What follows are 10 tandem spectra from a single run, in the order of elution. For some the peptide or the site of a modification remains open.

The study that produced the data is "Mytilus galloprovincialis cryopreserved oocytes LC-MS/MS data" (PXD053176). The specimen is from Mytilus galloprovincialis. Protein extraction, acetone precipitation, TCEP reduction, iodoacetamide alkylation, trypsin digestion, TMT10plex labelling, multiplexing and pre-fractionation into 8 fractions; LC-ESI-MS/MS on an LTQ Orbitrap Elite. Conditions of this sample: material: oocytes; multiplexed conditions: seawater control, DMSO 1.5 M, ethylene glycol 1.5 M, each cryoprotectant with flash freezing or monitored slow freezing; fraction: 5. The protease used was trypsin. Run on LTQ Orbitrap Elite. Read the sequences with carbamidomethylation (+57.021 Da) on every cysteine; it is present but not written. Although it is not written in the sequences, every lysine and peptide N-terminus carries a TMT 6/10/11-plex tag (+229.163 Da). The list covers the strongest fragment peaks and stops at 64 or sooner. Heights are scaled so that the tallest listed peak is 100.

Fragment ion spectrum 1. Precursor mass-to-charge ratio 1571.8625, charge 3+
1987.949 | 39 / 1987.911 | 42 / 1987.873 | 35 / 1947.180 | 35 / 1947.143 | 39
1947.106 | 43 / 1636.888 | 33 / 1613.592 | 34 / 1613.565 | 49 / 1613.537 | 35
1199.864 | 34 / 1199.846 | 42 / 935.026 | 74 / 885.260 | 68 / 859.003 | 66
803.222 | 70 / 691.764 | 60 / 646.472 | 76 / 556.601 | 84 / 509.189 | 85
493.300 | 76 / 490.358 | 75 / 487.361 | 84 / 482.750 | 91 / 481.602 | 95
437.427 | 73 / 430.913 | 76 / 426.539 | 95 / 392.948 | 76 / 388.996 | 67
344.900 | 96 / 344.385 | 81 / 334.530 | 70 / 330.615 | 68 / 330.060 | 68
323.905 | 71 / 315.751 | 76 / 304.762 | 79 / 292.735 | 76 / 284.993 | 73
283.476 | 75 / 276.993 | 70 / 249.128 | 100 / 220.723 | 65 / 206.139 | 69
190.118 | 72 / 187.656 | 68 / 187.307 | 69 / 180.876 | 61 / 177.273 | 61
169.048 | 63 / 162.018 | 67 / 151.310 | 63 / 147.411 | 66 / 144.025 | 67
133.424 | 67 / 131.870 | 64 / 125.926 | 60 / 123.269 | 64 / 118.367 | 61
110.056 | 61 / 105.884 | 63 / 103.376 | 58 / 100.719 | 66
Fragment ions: -
Interpretation: not identified

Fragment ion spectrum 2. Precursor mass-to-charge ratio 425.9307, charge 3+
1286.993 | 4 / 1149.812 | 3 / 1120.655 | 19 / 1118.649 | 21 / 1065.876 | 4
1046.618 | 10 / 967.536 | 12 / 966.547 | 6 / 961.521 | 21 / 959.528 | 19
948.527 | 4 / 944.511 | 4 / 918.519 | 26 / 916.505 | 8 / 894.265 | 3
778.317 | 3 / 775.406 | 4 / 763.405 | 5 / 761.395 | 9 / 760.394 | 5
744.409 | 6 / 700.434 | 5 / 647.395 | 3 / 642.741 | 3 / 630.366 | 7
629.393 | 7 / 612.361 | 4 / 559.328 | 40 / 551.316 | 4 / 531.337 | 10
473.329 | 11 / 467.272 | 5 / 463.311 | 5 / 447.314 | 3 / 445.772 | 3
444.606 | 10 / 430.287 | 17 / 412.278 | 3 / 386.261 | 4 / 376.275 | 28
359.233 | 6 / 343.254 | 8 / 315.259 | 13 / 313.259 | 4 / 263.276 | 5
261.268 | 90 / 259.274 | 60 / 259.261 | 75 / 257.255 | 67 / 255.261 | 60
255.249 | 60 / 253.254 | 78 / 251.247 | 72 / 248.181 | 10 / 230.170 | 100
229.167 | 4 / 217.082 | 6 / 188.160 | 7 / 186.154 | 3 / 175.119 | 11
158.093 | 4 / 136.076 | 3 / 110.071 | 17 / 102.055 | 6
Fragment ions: 230.170 cleaved tag, 559.328 b3, 376.275 y1, 430.287 b2, 315.259 a1, 531.337 a3, 916.505 y6-NH3, 343.254 b1, 629.393 y3-NH3, 630.366 b4, 102.055 immonium E, 359.233 y4²⁺, 744.409 b5, 700.434 y4-NH3, 467.272 y6²⁺, 612.361 b4-H2O, 412.278 b2-H2O
Interpretation: ISEANRK
Conf.: 90%
Alternatives: nothing close
Precursor mass error: -0.8 ppm
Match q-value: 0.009

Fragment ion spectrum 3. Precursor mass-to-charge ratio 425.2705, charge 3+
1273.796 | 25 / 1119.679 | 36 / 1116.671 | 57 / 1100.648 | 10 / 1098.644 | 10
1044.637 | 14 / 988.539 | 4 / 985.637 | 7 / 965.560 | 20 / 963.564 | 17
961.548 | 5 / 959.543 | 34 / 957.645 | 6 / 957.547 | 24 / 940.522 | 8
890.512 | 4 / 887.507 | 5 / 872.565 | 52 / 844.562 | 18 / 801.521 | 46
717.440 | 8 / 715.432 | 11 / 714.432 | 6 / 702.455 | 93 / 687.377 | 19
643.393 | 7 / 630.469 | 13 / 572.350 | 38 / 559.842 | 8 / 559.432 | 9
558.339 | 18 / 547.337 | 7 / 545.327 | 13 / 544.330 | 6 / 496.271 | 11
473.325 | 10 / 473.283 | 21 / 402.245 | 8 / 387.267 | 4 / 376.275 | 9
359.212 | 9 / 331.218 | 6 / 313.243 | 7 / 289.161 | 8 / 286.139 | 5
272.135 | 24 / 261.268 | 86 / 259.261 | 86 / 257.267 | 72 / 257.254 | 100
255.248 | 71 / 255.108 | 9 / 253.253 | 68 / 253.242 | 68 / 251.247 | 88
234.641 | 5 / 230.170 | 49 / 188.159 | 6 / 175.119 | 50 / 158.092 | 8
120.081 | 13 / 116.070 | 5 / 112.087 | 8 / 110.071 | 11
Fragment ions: 702.455 b2, 872.565 b4, 175.119 y1, 230.170 cleaved tag, 801.521 b3, 572.350 y5, 1273.796 parent, 272.135 y2-NH3, 473.283 y4, 687.377 y6, 844.562 a4, 559.432 a1, 289.161 y2, 158.092 y1-NH3, 402.245 y3, 112.087 immonium R-NH3, 985.637 b5, 957.645 a5, 286.139 internal DVA
Interpretation: KDVAINR
Conf.: 95%
Alternatives: nothing close
Precursor mass error: -1.8 ppm
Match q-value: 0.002

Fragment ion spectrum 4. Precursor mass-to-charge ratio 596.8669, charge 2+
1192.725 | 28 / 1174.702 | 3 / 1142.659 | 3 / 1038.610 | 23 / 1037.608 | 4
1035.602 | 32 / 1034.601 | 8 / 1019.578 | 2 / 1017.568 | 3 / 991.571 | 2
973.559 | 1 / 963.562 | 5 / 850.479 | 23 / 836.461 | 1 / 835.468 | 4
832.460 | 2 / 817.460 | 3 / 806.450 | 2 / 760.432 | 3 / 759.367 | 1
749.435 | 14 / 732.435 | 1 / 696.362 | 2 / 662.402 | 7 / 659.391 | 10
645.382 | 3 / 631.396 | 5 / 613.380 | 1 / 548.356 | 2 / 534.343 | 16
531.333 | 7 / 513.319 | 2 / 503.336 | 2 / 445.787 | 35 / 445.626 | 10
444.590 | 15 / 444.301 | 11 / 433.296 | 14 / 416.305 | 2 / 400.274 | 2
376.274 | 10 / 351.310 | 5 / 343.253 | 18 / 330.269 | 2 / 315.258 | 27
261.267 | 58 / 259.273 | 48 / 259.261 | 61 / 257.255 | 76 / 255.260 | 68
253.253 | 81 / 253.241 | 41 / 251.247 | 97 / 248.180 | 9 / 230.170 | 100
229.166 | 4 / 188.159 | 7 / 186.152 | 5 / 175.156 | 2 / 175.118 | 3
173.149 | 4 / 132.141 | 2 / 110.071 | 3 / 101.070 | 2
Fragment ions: 230.170 cleaved tag, 1192.725 parent, 315.258 a1, 850.479 y6, 343.253 b1, 534.343 y3, 433.296 y2, 749.435 y5, 444.301 b2, 376.274 y1, 659.391 b4, 662.402 y4, 531.333 b3, 631.396 a4, 817.460 b6, 760.432 b5, 645.382 y4-NH3, 503.336 a3, 101.070 immonium Q, 416.305 a2, 513.319 b3-H2O
Interpretation: ITSQTGK
Conf.: 90%
Alternatives: nothing close
Precursor mass error: -3.0 ppm
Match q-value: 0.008

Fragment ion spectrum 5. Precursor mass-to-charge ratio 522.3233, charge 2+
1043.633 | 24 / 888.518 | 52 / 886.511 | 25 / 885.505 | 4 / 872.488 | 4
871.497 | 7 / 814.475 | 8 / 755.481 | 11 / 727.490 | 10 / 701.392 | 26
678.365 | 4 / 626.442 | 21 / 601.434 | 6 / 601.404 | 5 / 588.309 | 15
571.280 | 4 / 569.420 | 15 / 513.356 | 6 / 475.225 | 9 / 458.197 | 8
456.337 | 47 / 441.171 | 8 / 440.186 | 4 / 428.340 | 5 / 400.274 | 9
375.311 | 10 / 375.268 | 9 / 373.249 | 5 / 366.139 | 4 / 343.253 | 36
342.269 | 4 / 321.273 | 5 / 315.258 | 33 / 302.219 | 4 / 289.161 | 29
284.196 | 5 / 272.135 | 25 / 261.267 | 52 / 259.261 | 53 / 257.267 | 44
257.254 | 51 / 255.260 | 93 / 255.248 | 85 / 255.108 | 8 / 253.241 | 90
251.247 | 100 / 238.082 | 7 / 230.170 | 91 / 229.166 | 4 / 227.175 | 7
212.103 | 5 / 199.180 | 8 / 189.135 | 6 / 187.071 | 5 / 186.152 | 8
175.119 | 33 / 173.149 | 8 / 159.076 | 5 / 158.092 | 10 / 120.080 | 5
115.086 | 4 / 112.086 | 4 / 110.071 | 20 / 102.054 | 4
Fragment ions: 230.170 cleaved tag, 456.337 b2, 343.253 b1, 175.119 y1, 315.258 a1, 289.161 y2, 701.392 y6, 272.135 y2-NH3, 1043.633 parent, 626.442 b4, 569.420 b3, 588.309 y5, 755.481 b5, 727.490 a5, 158.092 y1-NH3, 475.225 y4, 458.197 y4-NH3, 284.196 internal LIG, 428.340 a2, 571.280 y5-NH3, 102.054 immonium E, 112.086 immonium R-NH3
Interpretation: ILIGENR
Conf.: 90%
Alternatives: nothing close
Precursor mass error: -1.7 ppm
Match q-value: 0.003

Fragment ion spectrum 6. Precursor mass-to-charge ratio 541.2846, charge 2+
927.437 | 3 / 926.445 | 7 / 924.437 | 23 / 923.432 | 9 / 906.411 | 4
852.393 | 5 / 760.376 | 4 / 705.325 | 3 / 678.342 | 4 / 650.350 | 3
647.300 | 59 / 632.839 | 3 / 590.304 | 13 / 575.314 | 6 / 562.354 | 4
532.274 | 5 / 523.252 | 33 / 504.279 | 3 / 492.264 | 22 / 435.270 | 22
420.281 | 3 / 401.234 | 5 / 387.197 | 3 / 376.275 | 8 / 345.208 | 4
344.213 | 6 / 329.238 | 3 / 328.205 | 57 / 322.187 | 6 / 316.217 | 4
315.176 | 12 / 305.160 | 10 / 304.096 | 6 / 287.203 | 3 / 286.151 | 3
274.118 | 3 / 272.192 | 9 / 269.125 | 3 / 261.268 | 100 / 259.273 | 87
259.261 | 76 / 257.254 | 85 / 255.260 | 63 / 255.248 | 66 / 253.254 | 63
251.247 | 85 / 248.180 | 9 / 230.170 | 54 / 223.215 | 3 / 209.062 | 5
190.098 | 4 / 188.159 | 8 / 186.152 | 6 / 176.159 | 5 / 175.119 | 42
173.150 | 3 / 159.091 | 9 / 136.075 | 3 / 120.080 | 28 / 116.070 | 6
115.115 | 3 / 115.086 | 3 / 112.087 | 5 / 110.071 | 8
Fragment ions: 647.300 b4, 230.170 cleaved tag, 175.119 y1, 120.080 immonium F, 435.270 y3, 305.160 y2-NH3, 322.187 y2, 344.213 b1, 112.087 immonium R-NH3, 532.274 b3, 401.234 b2, 316.217 a1, 504.279 a3
Interpretation: NGMDIFR
Conf.: 85%
Alternatives: nothing close
Precursor mass error: -3.9 ppm
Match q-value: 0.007

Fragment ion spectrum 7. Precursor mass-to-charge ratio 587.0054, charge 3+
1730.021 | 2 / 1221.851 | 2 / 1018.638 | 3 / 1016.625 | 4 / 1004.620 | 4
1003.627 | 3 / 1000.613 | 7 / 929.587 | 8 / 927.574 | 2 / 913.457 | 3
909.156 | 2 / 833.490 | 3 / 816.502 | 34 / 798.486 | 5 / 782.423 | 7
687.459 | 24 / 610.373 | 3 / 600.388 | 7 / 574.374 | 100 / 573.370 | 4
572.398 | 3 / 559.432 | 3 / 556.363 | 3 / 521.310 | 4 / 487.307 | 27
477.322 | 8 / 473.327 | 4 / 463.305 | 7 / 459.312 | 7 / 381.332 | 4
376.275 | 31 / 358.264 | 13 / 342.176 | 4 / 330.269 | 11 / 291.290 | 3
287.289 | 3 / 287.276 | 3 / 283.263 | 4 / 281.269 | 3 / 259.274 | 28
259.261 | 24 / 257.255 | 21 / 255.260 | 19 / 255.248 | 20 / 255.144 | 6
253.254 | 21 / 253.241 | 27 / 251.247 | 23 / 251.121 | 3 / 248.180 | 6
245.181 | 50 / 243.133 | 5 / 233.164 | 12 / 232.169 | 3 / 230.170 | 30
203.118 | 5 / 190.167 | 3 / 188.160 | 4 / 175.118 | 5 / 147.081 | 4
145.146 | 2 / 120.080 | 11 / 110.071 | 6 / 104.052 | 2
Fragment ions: 574.374 y3, 816.502 y5, 376.275 y1, 230.170 cleaved tag, 687.459 y4, 358.264 y1-H2O, 798.486 y5-H2O, 473.327 y2, 556.363 y3-H2O
Interpretation: TQNQLEEITPK
Conf.: 55%
Alternatives: nothing close

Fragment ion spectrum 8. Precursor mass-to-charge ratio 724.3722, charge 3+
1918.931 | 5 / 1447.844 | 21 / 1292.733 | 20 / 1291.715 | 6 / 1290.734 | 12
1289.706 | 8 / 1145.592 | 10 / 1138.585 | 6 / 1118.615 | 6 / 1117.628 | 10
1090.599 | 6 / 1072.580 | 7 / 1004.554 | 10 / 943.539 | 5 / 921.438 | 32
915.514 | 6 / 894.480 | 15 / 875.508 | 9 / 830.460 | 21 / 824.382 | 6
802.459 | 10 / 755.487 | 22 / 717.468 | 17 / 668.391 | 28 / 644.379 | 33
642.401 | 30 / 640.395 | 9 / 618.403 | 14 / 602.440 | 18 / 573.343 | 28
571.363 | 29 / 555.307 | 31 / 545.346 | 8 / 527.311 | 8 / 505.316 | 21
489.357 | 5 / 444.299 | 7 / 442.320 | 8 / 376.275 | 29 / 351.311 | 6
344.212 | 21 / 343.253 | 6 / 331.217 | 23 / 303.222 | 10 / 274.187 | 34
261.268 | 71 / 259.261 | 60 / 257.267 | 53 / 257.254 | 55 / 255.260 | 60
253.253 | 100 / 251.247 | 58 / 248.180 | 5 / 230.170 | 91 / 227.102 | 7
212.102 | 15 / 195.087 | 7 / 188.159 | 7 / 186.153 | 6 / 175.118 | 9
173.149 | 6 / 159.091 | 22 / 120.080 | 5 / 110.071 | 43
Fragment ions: 230.170 cleaved tag, 274.187 y2, 921.438 y8, 555.307 b3, 668.391 b4, 159.091 immonium W, 344.212 b1, 894.480 b6, 175.118 y1, 640.395 a4, 527.311 a3, 824.382 y7
Interpretation: NPNLPEWGLPNYSADVR
Conf.: 90%
Alternatives: nothing close
Precursor mass error: -2.9 ppm
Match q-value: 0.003
Apparently also in the isolation window: TLEAWLEK (2+), giving 376.275 y1, 444.299 b2, 505.316 y2, 573.343 b3, 618.403 y3, 644.379 b4, 830.460 b5, 943.539 b6, 1004.554 y6, 1072.580 b7

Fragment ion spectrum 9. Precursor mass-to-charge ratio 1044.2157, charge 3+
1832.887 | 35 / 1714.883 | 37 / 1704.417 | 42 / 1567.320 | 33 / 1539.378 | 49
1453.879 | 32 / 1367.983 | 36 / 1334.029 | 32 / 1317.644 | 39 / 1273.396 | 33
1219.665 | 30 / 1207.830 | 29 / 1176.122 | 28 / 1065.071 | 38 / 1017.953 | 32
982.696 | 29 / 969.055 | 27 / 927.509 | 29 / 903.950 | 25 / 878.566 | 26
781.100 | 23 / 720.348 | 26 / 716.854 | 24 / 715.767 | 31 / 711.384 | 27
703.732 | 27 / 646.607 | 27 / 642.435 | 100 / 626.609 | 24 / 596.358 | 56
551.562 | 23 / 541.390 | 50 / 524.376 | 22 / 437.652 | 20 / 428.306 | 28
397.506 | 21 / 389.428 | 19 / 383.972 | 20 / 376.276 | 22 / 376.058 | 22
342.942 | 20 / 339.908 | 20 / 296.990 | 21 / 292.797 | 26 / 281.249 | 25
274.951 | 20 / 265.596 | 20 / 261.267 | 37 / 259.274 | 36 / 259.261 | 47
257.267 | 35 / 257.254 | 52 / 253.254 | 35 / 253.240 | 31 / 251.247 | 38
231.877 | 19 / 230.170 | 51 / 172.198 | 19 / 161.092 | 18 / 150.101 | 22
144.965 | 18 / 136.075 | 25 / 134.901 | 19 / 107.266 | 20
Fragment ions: 642.435 b4, 596.358 y3, 230.170 cleaved tag, 541.390 b3, 1714.883 b14-NH3, 428.306 b2, 711.384 y4, 136.075 immonium Y, 376.276 y1
Interpretation: VVLTPISSEPNSDYINANYLDGYK
Conf.: 80%
Alternatives: nothing close

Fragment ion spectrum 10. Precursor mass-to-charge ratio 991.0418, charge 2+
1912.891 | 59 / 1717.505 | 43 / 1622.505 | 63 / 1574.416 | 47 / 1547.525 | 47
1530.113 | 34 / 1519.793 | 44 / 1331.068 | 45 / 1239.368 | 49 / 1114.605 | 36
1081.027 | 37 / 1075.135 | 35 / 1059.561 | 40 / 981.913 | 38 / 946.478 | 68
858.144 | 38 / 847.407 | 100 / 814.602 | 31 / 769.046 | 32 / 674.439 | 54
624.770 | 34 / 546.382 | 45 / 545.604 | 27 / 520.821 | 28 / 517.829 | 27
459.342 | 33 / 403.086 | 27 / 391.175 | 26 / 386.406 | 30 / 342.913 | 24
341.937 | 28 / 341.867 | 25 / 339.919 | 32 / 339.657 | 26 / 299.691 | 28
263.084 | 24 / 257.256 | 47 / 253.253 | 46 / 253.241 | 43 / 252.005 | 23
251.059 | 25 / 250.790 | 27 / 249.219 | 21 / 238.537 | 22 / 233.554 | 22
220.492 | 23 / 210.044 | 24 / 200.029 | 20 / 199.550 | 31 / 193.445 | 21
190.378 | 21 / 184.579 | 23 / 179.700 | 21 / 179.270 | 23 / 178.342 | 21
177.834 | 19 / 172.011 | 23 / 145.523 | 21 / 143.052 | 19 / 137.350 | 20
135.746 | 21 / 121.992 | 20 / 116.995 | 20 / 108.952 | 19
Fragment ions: -
Interpretation: no reliable match